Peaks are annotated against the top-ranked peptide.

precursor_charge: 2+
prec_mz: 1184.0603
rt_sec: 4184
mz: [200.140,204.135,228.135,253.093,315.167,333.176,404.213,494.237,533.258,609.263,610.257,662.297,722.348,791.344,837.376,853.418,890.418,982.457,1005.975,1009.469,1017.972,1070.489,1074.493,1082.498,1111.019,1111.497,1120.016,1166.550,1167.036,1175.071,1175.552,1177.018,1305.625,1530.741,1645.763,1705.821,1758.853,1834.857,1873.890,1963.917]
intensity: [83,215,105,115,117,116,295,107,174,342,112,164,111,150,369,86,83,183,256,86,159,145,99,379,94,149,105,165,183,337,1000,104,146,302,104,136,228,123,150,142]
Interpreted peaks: {"parent-NH3(2+)": 1175.552, "b(18)(2+)": 1082.498, "b(7)": 837.376, "b(5)": 609.263, "y(13)": 1530.741, "y(4)": 404.213, "y(17)(2+)": 1005.975, "y(15)": 1758.853, "y(2)": 204.135, "b(16)(2+)": 982.457, "y(5)": 533.258, "y(6)": 662.297, "b(17)(2+)": 1017.972, "y(7)": 791.344, "y(16)": 1873.890, "y(18)(2+)": 1070.489, "b(16)": 1963.917, "b(14)": 1705.821, "b(15)": 1834.857, "y(3)-H2O": 315.167, "y(3)": 333.176, "int(HD)": 253.093, "b(6)": 722.348, "b(4)": 494.237, "b(2)": 228.135, "y(14)": 1645.763, "b(19)(2+)": 1111.019, "b(14)(2+)": 853.418, "b(17)-NH3(2+)": 1009.469, "a(2)": 200.140, "y(8)": 890.418}
Best match: NLEHDLDNLREQVEEEAEGK 99%
PTMs: none | Formula: C97H155N29O40 | Monoisotopic mass: 2366.0986 Da | Precursor mass error: +3.1 ppm | Intensity explained: 81% | Cleavages seen: 14 of 19 | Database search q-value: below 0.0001 | Observed mass: 2366.106 Da | Residues whose order the peaks leave open: N1-L2, N8-Q12

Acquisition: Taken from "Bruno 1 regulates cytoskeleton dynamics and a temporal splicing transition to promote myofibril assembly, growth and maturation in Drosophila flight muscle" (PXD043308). The material is from Drosophila melanogaster. Experimental condition: material: flight muscle. The peptides result from digestion with trypsin. How were the spectra acquired? On Q Exactive HF, using HCD.